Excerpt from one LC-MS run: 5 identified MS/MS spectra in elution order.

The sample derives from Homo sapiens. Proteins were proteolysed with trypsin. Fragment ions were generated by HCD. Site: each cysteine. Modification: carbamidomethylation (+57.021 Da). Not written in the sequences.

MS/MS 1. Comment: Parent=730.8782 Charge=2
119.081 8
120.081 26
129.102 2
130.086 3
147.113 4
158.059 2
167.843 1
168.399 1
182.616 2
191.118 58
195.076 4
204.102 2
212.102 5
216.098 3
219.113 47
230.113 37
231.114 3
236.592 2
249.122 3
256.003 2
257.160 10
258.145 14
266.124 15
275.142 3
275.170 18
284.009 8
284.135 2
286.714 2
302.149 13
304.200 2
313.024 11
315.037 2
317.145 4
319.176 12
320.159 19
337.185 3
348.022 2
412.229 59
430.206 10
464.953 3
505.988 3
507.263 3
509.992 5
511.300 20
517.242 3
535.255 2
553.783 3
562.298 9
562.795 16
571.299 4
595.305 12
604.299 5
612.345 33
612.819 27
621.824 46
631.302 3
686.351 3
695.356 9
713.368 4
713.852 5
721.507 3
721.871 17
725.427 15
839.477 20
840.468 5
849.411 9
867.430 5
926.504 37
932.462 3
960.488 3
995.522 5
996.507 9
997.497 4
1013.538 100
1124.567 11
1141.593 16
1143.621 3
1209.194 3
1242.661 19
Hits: {"AFTQSSNLTVHQK": 0.99}
Monoisotopic mass: 1459.7419 Da
Precursor mass error: -0.1 ppm
Protein's organism: Homo sapiens
Fragment matches:
147.11: y1
275.17: y2
412.23: y3
511.30: y4
612.35: y5
725.43: y6
839.48: y7
926.50: y8
1013.54: y9
507.26: y9++
1141.59: y10
571.30: y10++
1242.66: y11
621.82: y11++
695.36: y12++
219.11: b2
320.16: b3
535.26: b5
849.41: b8
129.10: y1-H2O
130.09: y1-NH3
257.16: y2-H2O
258.15: y2-NH3
995.52: y9-H2O
996.51: y9-NH3
1124.57: y10-NH3
562.30: y10-H2O++
562.80: y10-NH3++
612.82: y11-H2O++
686.35: y12-H2O++
302.15: b3-H2O
430.21: b4-H2O
517.24: b5-H2O
932.46: b9-H2O
191.12: a2
721.87: parent-H2O++
212.10: int TQ-H2O
216.10: int QS
230.11: int TQ
231.11: int FT-H2O
249.12: int FT
266.12: int HQ
317.15: int TQS
120.08: imm(F)

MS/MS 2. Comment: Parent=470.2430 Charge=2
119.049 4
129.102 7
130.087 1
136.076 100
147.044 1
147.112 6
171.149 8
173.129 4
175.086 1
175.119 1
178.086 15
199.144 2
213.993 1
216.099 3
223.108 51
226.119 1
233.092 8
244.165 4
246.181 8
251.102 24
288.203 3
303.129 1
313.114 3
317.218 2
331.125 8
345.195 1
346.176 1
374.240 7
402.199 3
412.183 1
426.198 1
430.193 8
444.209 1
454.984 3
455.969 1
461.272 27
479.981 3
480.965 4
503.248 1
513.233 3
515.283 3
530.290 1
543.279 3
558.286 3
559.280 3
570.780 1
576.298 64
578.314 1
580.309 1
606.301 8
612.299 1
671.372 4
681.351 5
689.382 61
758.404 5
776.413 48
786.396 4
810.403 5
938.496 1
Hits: {"YSLN[Deamidated]SGAVK": 0.99}
Monoisotopic mass: 938.4709 Da
Precursor mass error: +0.6 ppm
Protein's organism: Homo sapiens
Fragment matches:
147.11: y1
246.18: y2
317.22: y3
374.24: y4
461.27: y5
576.30: y6
689.38: y7
345.20: y7++
776.41: y8
251.10: b2
129.10: y1-H2O
130.09: y1-NH3
558.29: y6-H2O
671.37: y7-H2O
758.40: y8-H2O
233.09: b2-H2O
346.18: b3-H2O
223.11: a2
216.10: int SGA
331.13: int N[Deamidated]SGA
136.08: imm(Y)

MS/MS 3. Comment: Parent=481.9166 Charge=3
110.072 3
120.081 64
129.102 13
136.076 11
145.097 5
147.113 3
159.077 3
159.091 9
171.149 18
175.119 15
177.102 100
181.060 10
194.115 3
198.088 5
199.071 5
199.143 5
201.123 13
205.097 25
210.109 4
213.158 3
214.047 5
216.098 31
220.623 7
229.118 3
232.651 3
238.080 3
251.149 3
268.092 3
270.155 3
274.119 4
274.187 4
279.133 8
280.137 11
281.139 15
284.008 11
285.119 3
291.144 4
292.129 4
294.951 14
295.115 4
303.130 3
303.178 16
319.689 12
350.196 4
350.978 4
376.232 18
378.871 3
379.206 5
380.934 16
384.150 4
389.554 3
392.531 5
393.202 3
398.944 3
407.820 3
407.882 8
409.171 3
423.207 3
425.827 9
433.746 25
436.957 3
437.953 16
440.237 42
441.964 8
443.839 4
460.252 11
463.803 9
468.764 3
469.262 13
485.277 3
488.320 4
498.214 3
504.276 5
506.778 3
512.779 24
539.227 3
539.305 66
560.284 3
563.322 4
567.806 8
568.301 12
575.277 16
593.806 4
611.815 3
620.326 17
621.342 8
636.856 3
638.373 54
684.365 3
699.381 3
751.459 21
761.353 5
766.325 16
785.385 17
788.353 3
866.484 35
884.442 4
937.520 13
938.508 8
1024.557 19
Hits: {"GFSQSAN[Deamidated]LVVHQR": 0.99}
Monoisotopic mass: 1442.7266 Da
Precursor mass error: +0.9 ppm
Protein's organism: Homo sapiens
Fragment matches:
175.12: y1
303.18: y2
440.24: y3
220.62: y3++
539.31: y4
270.16: y4++
638.37: y5
319.69: y5++
751.46: y6
376.23: y6++
866.48: y7
433.75: y7++
937.52: y8
469.26: y8++
1024.56: y9
512.78: y9++
620.33: y11++
205.10: b2
292.13: b3
423.21: y3-NH3
621.34: y5-NH3
567.81: y10-H2O++
568.30: y10-NH3++
611.82: y11-NH3++
274.12: b3-H2O
788.35: b8-H2O
177.10: a2
159.08: int SA
171.15: int VV-CO
198.09: int SQ-H2O
199.14: int VV
201.12: int N[Deamidated]L-CO
213.16: int LV
216.10: int SQ
229.12: int N[Deamidated]L
285.12: int SQS-H2O
303.13: int SQS
110.07: imm(H)
120.08: imm(F)

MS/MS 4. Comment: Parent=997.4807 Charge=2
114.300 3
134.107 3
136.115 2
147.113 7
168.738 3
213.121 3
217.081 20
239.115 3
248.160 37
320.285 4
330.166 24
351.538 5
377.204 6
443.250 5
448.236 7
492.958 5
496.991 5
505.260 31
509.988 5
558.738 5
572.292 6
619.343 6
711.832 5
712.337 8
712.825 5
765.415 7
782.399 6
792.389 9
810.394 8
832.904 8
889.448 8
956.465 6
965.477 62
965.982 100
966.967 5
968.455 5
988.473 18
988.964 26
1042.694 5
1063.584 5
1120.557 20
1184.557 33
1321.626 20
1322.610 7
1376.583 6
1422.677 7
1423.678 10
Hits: {"SEILETHGTM[Oxidation]NFLGAETK": 0.99}
Monoisotopic mass: 1992.9463 Da
Precursor mass error: +0.3 ppm
Protein's organism: Homo sapiens
Fragment matches:
147.11: y1
248.16: y2
377.20: y3
448.24: y4
505.26: y5
765.42: y7
1184.56: y11
1321.63: y12
1422.68: y13
711.83: y13++
832.90: y15++
889.45: y16++
217.08: b2
330.17: b3
443.25: b4
572.29: b5
810.39: b7
968.46: b9
1120.56: y11-CH4SO
792.39: b7-H2O
782.40: a7
965.48: parent-CH4SO++
988.47: parent-H2O++
988.96: parent-NH3++
239.12: int TH
712.34: y13++ iso1
965.98: parent-CH4SO++ iso1
1423.68: y13 iso1

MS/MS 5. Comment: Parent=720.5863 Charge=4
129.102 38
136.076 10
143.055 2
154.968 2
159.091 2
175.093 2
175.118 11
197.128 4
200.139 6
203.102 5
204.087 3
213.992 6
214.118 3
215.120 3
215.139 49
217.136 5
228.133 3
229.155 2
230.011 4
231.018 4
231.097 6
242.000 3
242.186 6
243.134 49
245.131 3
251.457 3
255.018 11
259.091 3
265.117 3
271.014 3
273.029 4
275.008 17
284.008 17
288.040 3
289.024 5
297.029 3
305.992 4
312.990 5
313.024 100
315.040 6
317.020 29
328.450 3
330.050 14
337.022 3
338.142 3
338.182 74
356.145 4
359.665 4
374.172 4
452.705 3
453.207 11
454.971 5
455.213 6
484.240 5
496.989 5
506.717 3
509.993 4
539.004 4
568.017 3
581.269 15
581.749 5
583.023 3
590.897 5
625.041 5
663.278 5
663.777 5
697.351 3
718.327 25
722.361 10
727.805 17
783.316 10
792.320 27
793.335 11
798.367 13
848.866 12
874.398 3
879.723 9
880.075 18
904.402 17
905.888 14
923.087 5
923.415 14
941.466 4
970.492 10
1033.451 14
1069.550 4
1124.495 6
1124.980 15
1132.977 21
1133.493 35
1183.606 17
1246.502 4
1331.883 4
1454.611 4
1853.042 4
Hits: {"LEMIKPEEVNLEEYEEWHQDYR": 0.99}
Monoisotopic mass: 2878.3120 Da
Precursor mass error: +1.4 ppm
Protein's organism: Homo sapiens
Fragment matches:
175.12: y1
338.18: y2
453.21: y3
581.27: y4
718.33: y5
359.67: y5++
904.40: y6
452.71: y6++
1033.45: y7
581.75: y8++
663.28: y9++
1454.61: y10
727.81: y10++
792.32: y11++
848.87: y12++
905.89: y13++
1132.98: y17++
798.37: y18+++
879.72: y20+++
243.13: b2
374.17: b3
970.49: b8
1069.55: b9
1183.61: b10
783.32: y11-H2O++
1124.50: y17-NH3++
215.14: a2
200.14: int NL-CO
214.12: int VN
217.14: int MI-CO
228.13: int NL
231.10: int EE-CO
242.19: int IK
245.13: int MI
259.09: int EE
356.15: int PEE
455.21: int PEEV
484.24: int KPEE
136.08: imm(Y)
159.09: imm(W)
663.78: y9++ iso1